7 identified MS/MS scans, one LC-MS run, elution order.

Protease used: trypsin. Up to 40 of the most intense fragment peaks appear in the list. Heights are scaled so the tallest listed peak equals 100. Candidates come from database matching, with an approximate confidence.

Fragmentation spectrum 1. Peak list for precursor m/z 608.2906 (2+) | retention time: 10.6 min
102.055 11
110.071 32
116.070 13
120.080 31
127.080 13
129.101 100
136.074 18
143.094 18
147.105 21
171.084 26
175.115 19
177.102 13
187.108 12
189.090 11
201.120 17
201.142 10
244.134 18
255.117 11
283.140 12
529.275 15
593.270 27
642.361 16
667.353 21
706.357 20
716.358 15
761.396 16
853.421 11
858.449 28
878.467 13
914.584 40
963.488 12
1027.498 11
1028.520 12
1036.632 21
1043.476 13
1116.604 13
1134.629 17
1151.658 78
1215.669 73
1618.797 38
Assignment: TSSSFIAAM(ox)ER
Certainty: 0.90
PTMs: oxidation on M9
Formula: C50H82N14O19S
Explained intensity: 18%
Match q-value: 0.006
Measured neutral mass: 1214.567 Da
Interpreted peaks: immonium F at 120.080, y5 at 593.270, y6 at 706.357, y6-CH4SO at 642.361, y5-CH4SO at 529.275, y9-CH4SO at 963.488, b2 at 189.090, immonium E at 102.055, y7 at 853.421, y9 at 1027.498

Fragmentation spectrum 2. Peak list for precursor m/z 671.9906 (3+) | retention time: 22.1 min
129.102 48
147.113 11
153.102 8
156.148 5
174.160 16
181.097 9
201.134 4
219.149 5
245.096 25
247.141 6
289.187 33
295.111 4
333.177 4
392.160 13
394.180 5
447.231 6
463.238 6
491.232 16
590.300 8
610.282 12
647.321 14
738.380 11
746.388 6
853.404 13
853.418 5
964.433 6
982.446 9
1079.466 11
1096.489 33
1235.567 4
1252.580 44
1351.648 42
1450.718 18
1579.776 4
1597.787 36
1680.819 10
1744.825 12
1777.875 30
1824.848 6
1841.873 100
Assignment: TAPM(ox)FVVGVNEDKYNGEK
Certainty: 0.99
PTMs: oxidation on M4
Formula: C88H136N22O30S
Explained intensity: 81%
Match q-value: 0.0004
Measured neutral mass: 2012.950 Da
Interpreted peaks: y16 at 1841.873, y1-H2O at 129.102, y11 at 1252.580, y12 at 1351.648, y14 at 1597.787, y9 at 1096.489, y16-CH4SO at 1777.875, internal-PM(ox) at 245.096, y13 at 1450.718, internal-PM(ox)FV at 491.232, internal-PM(ox)FVVG at 647.321, y7 at 853.404, y15 at 1744.825, y5 at 610.282, y6 at 738.380, y1 at 147.113, y9-NH3 at 1079.466, y15-CH4SO at 1680.819, y8 at 982.446, internal-PM(ox)FVV at 590.300, y8-H2O at 964.433, y16-NH3 at 1824.848, internal-M(ox)FV at 394.180, y14-H2O at 1579.776, internal-M(ox)F at 295.111, y3 at 333.177

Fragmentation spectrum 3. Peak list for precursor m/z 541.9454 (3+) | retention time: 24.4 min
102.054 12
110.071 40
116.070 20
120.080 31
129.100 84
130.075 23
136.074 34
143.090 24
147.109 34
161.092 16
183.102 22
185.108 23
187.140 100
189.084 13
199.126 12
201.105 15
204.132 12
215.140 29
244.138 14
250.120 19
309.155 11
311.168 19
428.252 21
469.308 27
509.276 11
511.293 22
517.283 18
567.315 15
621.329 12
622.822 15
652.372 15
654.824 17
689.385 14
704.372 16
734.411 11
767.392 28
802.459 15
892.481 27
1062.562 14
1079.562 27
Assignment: TITPM(ox)GGFVHYGSIK
Certainty: 0.90
PTMs: oxidation on M5
Formula: C74H114N18O21S
Explained intensity: 21%
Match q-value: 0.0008
Measured neutral mass: 1622.814 Da
Interpreted peaks: immonium H at 110.071, immonium Y at 136.074, immonium F at 120.080, b2 at 215.140, y12++ at 654.824, y6 at 704.372, y5 at 567.315, y12-CH4SO++ at 622.822

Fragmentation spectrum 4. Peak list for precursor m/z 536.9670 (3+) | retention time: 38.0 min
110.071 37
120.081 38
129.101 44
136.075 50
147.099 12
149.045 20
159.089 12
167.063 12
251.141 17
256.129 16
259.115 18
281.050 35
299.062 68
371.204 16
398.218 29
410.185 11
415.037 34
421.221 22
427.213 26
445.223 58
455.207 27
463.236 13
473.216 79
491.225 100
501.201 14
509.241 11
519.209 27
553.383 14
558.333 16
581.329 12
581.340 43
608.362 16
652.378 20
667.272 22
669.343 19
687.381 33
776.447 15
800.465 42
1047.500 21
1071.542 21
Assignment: IHFPLVSYAPIHSK
Certainty: 0.90
PTMs: none
Formula: C78H117N19O18
Explained intensity: 27%
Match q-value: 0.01
Measured neutral mass: 1607.879 Da
Interpreted peaks: immonium Y at 136.075, y1-H2O at 129.101, y5 at 581.340, immonium F at 120.081, immonium H at 110.071, b3 at 398.218, y6 at 652.378, y3 at 371.204, b5 at 608.362, b7-H2O at 776.447

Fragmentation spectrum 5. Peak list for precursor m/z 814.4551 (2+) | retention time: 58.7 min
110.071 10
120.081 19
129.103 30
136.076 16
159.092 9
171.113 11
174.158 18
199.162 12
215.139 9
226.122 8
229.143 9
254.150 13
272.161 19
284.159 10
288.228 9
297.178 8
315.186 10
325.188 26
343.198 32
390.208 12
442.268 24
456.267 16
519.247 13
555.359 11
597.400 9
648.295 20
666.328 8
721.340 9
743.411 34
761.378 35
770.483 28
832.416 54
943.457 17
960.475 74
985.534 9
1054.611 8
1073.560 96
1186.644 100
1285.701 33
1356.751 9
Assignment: VATAVILQALEEGSAR
Certainty: 0.99
PTMs: none
Formula: C70H122N20O24
Explained intensity: 66%
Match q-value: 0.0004
Measured neutral mass: 1626.896 Da
Interpreted peaks: y11 at 1186.644, y10 at 1073.560, y9 at 960.475, y8 at 832.416, y7 at 761.378, y12 at 1285.701, b4 at 343.198, b4-H2O at 325.188, b5 at 442.268, y6 at 648.295, b3 at 272.161, y9-NH3 at 943.457, y5 at 519.247, b3-H2O at 254.150, y4 at 390.208, b2 at 171.113, y13 at 1356.751

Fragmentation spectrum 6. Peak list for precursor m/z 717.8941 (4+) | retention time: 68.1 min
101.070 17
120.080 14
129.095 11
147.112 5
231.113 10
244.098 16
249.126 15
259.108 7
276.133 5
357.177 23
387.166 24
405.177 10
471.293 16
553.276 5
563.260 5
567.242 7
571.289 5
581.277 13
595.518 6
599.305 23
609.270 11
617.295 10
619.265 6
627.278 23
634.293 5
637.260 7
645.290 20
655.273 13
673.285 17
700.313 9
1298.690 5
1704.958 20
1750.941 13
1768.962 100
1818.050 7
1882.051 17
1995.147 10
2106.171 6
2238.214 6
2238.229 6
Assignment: EFQIIDQLLPNLKDEVM(ox)NIKPVQK
Certainty: 0.90
PTMs: oxidation on M17
Formula: C129H214N32O39S
Explained intensity: 58%
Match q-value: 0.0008
Measured neutral mass: 2867.547 Da
Interpreted peaks: y15 at 1768.962, b3-H2O at 387.166, internal-IDQ at 357.177, y15-CH4SO at 1704.958, y16 at 1882.051, immonium Q at 101.070, y4 at 471.293, a2 at 249.126, immonium F at 120.080, y15-H2O at 1750.941, b3 at 405.177, y17 at 1995.147, b2-H2O at 259.108, y16-CH4SO at 1818.050, y18-NH3 at 2106.171, y19 at 2238.214, y1 at 147.112, internal-FQ at 276.133, y11-H2O at 1298.690

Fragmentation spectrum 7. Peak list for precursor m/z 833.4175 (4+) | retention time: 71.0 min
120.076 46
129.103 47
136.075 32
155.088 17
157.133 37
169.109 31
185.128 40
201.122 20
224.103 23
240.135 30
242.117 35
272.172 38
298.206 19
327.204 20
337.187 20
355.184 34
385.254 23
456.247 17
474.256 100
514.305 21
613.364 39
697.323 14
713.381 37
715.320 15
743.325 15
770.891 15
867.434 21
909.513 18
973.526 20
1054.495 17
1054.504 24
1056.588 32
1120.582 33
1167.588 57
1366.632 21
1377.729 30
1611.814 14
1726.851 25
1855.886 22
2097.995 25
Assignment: DGKPVSAFHDIPLYADEANGIFNM(ox)VVEIPR
Certainty: 0.90
PTMs: oxidation on M24
Formula: C150H228N38O46S
Explained intensity: 43%
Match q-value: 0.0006
Measured neutral mass: 3329.641 Da
Interpreted peaks: b11 at 1167.588, y5 at 613.364, y2 at 272.172, y9 at 1120.582, y9-CH4SO at 1056.588, immonium Y at 136.075, b5-H2O++ at 240.135, b13 at 1377.729, b20 at 2097.995, b16 at 1726.851, y3 at 385.254, b17 at 1855.886, y4 at 514.305, y8 at 973.526, y8-CH4SO at 909.513, b10 at 1054.495, b14++ at 770.891, b15 at 1611.814